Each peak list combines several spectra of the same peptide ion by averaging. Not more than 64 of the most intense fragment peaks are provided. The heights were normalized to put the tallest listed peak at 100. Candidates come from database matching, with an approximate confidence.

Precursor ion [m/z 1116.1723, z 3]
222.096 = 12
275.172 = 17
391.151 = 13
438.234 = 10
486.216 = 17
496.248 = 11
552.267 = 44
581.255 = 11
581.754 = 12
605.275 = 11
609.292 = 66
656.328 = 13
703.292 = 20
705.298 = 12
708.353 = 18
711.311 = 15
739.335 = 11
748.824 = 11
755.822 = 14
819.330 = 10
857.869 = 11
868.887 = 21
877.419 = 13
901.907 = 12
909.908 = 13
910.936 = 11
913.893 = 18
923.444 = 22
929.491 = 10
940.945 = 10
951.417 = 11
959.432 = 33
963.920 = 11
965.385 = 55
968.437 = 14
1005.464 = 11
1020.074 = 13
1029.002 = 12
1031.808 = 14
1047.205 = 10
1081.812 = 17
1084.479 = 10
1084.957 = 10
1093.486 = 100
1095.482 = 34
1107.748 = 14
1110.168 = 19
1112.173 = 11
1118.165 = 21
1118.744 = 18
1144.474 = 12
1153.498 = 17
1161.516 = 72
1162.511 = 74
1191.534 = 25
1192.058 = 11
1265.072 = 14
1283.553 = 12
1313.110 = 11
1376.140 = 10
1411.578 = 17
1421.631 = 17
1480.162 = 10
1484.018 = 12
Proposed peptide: QFDPTNDFPVPYVNTTVEEDDNTVGGGYQK 99%
PTMs: none | Chemical formula: C147H212N36O54 | Calculated monoisotopic mass: 3345.4950 Da | Cleavages seen: 16 of 29
Ion assignments: {"275.172": "y2", "438.234": "y3", "552.267": "y5", "609.292": "y6", "708.353": "y7", "923.444": "y9", "1153.498": "y11", "1411.578": "y13", "755.822": "y14(2+)", "913.893": "y17(2+)", "1093.486": "y20(2+)", "1191.534": "y22(2+)", "1265.072": "y23(2+)", "391.151": "b3", "703.292": "b6", "965.385": "b8", "1161.516": "b10", "1421.631": "b12", "1084.479": "y20-18(2+)", "1084.957": "y20-17(2+)", "1144.474": "b10-17", "1110.168": "parent-18(3+)", "1162.511": "b10 iso1"}

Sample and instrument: The specimen is from Zea mays. Ion dissociation was performed by CID.